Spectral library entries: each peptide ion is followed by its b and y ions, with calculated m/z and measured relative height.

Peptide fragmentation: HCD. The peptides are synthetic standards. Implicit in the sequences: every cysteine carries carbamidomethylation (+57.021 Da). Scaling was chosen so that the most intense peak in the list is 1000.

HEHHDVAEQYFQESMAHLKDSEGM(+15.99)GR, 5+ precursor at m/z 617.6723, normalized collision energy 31
BEGIN PEAKS
542.234 [1000] [b(9) 2+]
623.765 [370] [b(10) 2+]
478.204 [296] [b(8) 2+]
782.348 [284] [y(14) 2+]
717.827 [215] [y(13) 2+]
328.630 [214] [b(5) 2+]
413.683 [170] [b(7) 2+]
846.377 [167] [y(15) 2+]
378.165 [137] [b(6) 2+]
608.791 [119] [y(11) 2+]
573.272 [73] [y(10) 2+]
895.394 [71] [y(8)]
919.912 [70] [y(16) 2+]
955.402 [67] [b(8)]
674.311 [58] [y(12) 2+]
652.272 [51] [y(6)]
267.109 [49] [b(2)]
436.197 [49] [y(4)]
755.322 [48] [b(6)]
773.352 [48] [b(19) 3+]
767.299 [47] [y(7)]
175.119 [46] [y(1)]
826.359 [45] [b(7)]
697.300 [43] [b(11) 2+]
1083.460 [36] [b(9)]
656.254 [33] [b(5)]
1008.478 [31] [y(9)]
404.168 [26] [b(3)]
361.825 [23] [b(9) 3+]
232.140 [22] [y(2)]
406.196 [20] [y(11) 3+]
1145.537 [18] [y(10)]
825.850 [18] [b(13) 2+]
271.117 [16] [b(4) 2+]
478.887 [16] [y(13) 3+]
613.610 [15] [y(16) 3+]
319.139 [11] [b(8) 3+]
448.201 [10] [y(8) 2+]
382.517 [9] [y(10) 3+]
END PEAKS

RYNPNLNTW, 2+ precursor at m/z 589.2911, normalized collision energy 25
BEGIN PEAKS
872.437 [1000] [b(7)]
973.485 [953] [b(8)]
758.394 [854] [b(6)]
487.246 [675] [b(8) 2+]
205.097 [661] [y(1)]
306.145 [574] [y(2)]
434.215 [569] [b(3)]
645.310 [444] [b(5)]
744.367 [119] [y(6)]
323.159 [100] [b(5) 2+]
379.701 [73] [b(6) 2+]
320.172 [63] [b(2)]
436.722 [61] [b(7) 2+]
420.188 [54] [y(3)]
531.267 [43] [b(4)]
END PEAKS

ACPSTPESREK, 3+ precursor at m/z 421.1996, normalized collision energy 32
BEGIN PEAKS
745.384 [1000] [y(6)]
373.196 [459] [y(6) 2+]
933.464 [395] [y(8)]
232.075 [354] [b(2)]
519.289 [331] [y(4)]
515.762 [329] [y(9) 2+]
846.432 [203] [y(7)]
648.331 [130] [y(5)]
423.719 [117] [y(7) 2+]
147.113 [80] [y(1)]
END PEAKS

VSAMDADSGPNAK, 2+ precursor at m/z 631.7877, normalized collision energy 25
BEGIN PEAKS
874.390 [1000] [y(9)]
1005.431 [516] [y(10)]
1076.468 [497] [y(11)]
759.363 [413] [y(8)]
688.326 [354] [y(7)]
258.145 [280] [b(3)]
1163.500 [266] [y(12)]
573.299 [244] [y(6)]
187.108 [239] [b(2)]
538.737 [185] [y(11) 2+]
582.253 [162] [y(12) 2+]
503.219 [148] [y(10) 2+]
486.267 [148] [y(5)]
504.212 [105] [b(5)]
429.246 [94] [y(4)]
389.185 [80] [b(4)]
147.113 [50] [y(1)]
575.249 [47] [b(6)]
690.276 [45] [b(7)]
218.150 [43] [y(2)]
1116.463 [33] [b(12)]
834.330 [24] [b(9)]
777.308 [20] [b(8)]
437.699 [19] [y(9) 2+]
332.193 [8] [y(3)]
1045.426 [7] [b(11)]
END PEAKS

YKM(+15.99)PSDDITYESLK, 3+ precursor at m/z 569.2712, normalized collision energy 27
BEGIN PEAKS
740.383 [1000] [y(6)]
639.335 [548] [y(5)]
853.340 [452] [b(7)]
427.173 [259] [b(7) 2+]
476.271 [208] [y(4)]
370.695 [187] [y(6) 2+]
966.424 [117] [b(8)]
534.239 [111] [b(9) 2+]
347.229 [108] [y(3)]
292.166 [101] [b(2)]
439.201 [85] [b(3)]
483.715 [80] [b(8) 2+]
147.113 [79] [y(1)]
320.171 [54] [y(5) 2+]
771.871 [49] [y(13) 2+]
1067.471 [44] [b(9)]
260.197 [40] [y(2)]
738.313 [36] [b(6)]
634.306 [36] [y(11) 2+]
707.824 [33] [y(12) 2+]
427.237 [29] [y(7) 2+]
369.660 [25] [b(6) 2+]
623.286 [24] [b(5)]
542.264 [22] [y(9) 2+]
312.147 [21] [b(5) 2+]
END PEAKS

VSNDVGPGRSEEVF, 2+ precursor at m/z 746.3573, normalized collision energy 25
BEGIN PEAKS
977.469 [1000] [y(9)]
614.284 [956] [b(12) 2+]
416.178 [751] [b(4)]
663.818 [475] [b(13) 2+]
920.447 [341] [y(8)]
515.246 [326] [b(5)]
1227.560 [313] [b(12)]
265.155 [302] [y(2)]
166.086 [215] [y(1)]
1076.537 [170] [y(10)]
187.108 [129] [b(2)]
572.267 [111] [b(6)]
1098.517 [78] [b(11)]
1326.628 [70] [b(13)]
1191.564 [69] [y(11)]
882.443 [66] [b(9)]
301.151 [65] [b(3)]
696.823 [49] [y(13) 2+]
653.307 [48] [y(12) 2+]
549.762 [45] [b(11) 2+]
1305.607 [45] [y(12)]
394.197 [34] [y(3)]
1392.639 [32] [y(13)]
969.475 [28] [b(10)]
823.394 [23] [y(7)]
766.373 [23] [y(6)]
538.772 [20] [y(10) 2+]
596.286 [16] [y(11) 2+]
610.272 [11] [y(5)]
460.727 [9] [y(8) 2+]
726.342 [8] [b(8)]
523.240 [8] [y(4)]
489.238 [7] [y(9) 2+]
485.241 [7] [b(10) 2+]
669.320 [6] [b(7)]
441.725 [3] [b(9) 2+]
END PEAKS

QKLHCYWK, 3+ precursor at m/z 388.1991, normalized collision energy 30
BEGIN PEAKS
656.286 [1000] [y(4)]
397.176 [915] [y(5) 2+]
333.192 [902] [y(2)]
147.113 [769] [y(1)]
496.255 [445] [y(3)]
453.718 [336] [y(6) 2+]
328.647 [218] [y(4) 2+]
508.742 [178] [b(7) 2+]
793.345 [151] [y(5)]
254.156 [112] [b(4) 2+]
517.766 [111] [y(7) 2+]
507.304 [35] [b(4)]
906.429 [33] [y(6)]
415.703 [26] [b(6) 2+]
END PEAKS

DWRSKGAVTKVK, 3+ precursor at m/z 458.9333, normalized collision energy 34
BEGIN PEAKS
147.113 [1000] [y(1)]
475.324 [195] [y(4)]
565.309 [175] [b(10) 2+]
614.844 [146] [b(11) 2+]
574.392 [111] [y(5)]
673.342 [107] [b(5)]
246.181 [107] [y(2)]
702.451 [96] [y(7)]
450.738 [67] [b(8) 2+]
801.400 [63] [b(7)]
374.276 [46] [y(3)]
365.685 [46] [b(6) 2+]
351.729 [38] [y(7) 2+]
287.700 [33] [y(5) 2+]
900.469 [32] [b(8)]
1001.516 [28] [b(9)]
730.363 [26] [b(6)]
323.218 [26] [y(6) 2+]
END PEAKS